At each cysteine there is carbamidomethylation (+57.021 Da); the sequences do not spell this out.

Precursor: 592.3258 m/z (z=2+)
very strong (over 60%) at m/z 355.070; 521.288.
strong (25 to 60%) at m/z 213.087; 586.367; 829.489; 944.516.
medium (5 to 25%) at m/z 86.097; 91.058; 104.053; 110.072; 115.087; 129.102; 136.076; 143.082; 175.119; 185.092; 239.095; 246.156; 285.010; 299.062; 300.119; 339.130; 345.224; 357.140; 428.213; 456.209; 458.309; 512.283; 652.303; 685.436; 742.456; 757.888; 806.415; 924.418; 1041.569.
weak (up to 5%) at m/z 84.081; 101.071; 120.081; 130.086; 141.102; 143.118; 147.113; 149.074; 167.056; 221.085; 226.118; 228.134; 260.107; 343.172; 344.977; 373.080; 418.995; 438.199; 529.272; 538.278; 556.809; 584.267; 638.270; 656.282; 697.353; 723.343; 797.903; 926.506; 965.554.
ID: AAPDSGVQIVAR
Confidence: 0.99
Formula: C50H86N16O17
Theoretical neutral mass: 1182.6357 Da
Precursor mass error: +1.1 ppm
Explained intensity: 66%
Bonds covered: 11 of 11
Source protein: ABC transporter permease (H16_A3293, Q0K6K4)
Order not fixed by the main ion series: none
Annotated peaks:
175.119,y1
246.156,y2
345.224,y3
458.309,y4
586.367,y5
685.436,y6
742.456,y7
829.489,y8
944.516,y9
1041.569,y10
521.288,y10++
556.809,y11++
143.082,b2
926.506,y9-H2O
512.283,y10-H2O++
115.087,a2
185.092,internal PD-CO
213.087,internal PD
228.134,internal VQ
300.119,internal PDS
357.140,internal PDSG
456.209,internal PDSGV
584.267,internal PDSGVQ
86.097,imm. L/I
101.071,imm. Q

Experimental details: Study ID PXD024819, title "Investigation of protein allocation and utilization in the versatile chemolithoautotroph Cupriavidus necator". The material is from Cupriavidus necator H16. Recorded for this sample: strain: H16 (DSM 428); genome: GCA_000009285.2; material: whole cells; setting: chemostat steady state; medium: minimal medium, ammonium limitation (fructose carbon source); dilution rate: 0.20 per hour. The protease here was trypsin. Acquisition: HCD on Q Exactive HF.